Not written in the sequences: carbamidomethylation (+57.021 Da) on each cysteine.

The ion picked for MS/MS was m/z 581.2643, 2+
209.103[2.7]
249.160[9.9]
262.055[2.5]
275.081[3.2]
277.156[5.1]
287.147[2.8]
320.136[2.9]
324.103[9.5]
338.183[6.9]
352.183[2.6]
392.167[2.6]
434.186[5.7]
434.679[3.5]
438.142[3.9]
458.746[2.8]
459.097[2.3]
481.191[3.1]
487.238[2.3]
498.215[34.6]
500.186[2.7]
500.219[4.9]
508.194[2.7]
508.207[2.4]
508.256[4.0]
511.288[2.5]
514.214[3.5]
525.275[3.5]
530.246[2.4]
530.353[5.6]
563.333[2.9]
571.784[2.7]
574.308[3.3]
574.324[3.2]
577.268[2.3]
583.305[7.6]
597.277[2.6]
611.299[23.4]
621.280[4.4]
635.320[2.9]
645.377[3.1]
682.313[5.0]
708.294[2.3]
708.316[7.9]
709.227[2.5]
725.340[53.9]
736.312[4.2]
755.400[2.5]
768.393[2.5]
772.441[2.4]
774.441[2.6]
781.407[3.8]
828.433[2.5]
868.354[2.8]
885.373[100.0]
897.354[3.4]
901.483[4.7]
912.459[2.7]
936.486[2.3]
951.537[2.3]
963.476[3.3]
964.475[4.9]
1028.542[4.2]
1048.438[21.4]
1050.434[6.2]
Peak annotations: 249.160 a2, 275.081 int(CN), 277.156 b2, 324.103 int(YC), 338.183 y2, 434.679 y6-NH3++, 438.142 int(YCN), 481.191 y3-NH3, 498.215 y3, 611.299 y4, 708.316 y5-NH3, 725.340 y5, 868.354 y6-NH3, 885.373 y6, 1048.438 y7
Proposed peptides:
1) LYCNICYR (very high, 99%)
Chemical formula: C50H76N14O14S2 | Mass error: +2.9 ppm | Intensity explained: 64% | Cleavages seen: 6 of 7 | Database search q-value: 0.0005 | Neutral mass: 1160.514 Da | Residues whose order the peaks leave open: Y7-R8

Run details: The sample material stems from Adineta vaga. Proteolytic enzyme: trypsin. Spectra from timsTOF Pro.